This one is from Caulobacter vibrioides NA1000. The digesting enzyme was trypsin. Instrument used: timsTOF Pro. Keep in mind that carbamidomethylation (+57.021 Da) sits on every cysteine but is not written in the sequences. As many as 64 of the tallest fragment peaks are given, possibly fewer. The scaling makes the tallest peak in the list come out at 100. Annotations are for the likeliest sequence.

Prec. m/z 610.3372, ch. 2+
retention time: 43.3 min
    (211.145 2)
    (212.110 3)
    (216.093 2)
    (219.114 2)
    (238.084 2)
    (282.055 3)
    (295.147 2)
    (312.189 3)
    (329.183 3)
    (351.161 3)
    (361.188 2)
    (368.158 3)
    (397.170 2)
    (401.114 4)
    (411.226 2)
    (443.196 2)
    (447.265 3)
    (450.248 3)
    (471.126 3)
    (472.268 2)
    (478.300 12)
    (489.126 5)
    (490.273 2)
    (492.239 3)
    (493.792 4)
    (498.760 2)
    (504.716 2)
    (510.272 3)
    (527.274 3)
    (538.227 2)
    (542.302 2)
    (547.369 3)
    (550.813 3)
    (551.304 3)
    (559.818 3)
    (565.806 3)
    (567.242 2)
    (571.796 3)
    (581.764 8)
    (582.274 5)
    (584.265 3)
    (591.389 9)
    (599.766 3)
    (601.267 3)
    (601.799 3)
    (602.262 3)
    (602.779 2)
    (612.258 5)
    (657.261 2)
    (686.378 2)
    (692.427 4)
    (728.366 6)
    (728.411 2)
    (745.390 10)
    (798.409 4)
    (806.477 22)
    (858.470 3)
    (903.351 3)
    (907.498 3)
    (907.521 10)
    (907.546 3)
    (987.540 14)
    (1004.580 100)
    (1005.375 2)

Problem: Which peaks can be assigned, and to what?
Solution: 478.300 is y4, 591.389 is y5, 692.427 is y6, 806.477 is y7, 907.521 is y8, 1004.580 is y9, 559.818 is y10++, 987.540 is y9-NH3, 493.792 is y9-H2O++, 550.813 is y10-H2O++, 551.304 is y10-NH3++, 397.170 is b4-NH3, 612.258 is b6-NH3, 219.114 is internal FA, 329.183 is internal NTL

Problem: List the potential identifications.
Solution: TNPTNTLFAIK (prob. 99%)

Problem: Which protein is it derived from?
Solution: Chaperone protein DnaK (dnaK, P20442), residues 60 to 70.

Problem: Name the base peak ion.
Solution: The m/z 1004.580 peak is y9, meaning the last 9 residues (PTNTLFAIK), charge 1+.

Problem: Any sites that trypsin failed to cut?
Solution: No missed sites.